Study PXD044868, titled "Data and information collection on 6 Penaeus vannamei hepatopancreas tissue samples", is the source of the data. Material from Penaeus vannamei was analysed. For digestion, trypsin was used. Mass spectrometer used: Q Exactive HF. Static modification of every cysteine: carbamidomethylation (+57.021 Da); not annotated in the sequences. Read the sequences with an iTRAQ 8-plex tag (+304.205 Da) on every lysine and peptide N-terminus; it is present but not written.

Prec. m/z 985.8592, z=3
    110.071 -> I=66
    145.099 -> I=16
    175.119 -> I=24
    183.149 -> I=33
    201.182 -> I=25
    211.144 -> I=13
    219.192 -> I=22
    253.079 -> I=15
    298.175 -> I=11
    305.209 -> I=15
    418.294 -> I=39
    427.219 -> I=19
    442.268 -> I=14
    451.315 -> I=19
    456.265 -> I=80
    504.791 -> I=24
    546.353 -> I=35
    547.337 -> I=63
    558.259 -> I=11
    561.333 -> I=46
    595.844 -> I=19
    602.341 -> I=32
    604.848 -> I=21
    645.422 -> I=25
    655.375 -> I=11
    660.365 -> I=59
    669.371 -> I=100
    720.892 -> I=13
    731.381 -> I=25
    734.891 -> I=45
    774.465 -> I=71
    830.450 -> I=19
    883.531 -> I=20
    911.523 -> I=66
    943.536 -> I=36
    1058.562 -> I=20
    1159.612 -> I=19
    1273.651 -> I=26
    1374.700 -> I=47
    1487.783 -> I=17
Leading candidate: LQVEHPISEMITNTDLVEWQLR
Chance of being right: 0.99
Mods: only the fixed ones
Molecular formula: C124[13C]7H211N34[15N]O40S
Calculated monoisotopic mass: 2954.5478 Da
Share of listed intensity explained: 83%
Cleavages seen: 19 of 21
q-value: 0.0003
Source protein: Methylcrotonoyl-CoA carboxylase (C7M84_019617, A0A423SE92)
Fragment annotation: {"175.119": "y1", "602.341": "y4", "731.381": "y5", "830.450": "y6", "943.536": "y7", "1058.562": "y8", "1159.612": "y9", "1273.651": "y10", "1374.700": "y11", "1487.783": "y12", "418.294": "b1", "546.353": "b2", "645.422": "b3", "774.465": "b4", "911.523": "b5", "456.265": "b5^2+", "504.791": "b6^2+", "561.333": "b7^2+", "604.848": "b8^2+", "669.371": "b9^2+", "734.891": "b10^2+", "595.844": "b8-H2O^2+", "660.365": "b9-H2O^2+", "883.531": "a5", "183.149": "internal PI-CO", "211.144": "internal PI", "298.175": "internal PIS", "427.219": "internal PISE", "558.259": "internal PISEM", "110.071": "immonium H"}